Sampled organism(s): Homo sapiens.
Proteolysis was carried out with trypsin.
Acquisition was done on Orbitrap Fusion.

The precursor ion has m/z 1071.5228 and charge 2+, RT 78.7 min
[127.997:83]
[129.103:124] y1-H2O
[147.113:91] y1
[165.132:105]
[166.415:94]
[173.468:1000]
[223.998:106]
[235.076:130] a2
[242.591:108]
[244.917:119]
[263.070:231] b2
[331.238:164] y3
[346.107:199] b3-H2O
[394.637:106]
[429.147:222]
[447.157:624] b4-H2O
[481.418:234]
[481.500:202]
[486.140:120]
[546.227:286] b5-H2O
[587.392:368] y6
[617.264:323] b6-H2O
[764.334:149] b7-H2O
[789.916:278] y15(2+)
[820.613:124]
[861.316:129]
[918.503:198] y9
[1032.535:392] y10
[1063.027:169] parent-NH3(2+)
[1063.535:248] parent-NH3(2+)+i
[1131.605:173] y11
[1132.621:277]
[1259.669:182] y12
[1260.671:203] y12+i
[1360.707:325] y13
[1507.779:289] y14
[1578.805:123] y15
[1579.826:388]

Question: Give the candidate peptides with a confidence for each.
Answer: TC[Carboxymethyl]TTVAFTQVNSEDKGALAK
Chance of being right: 0.99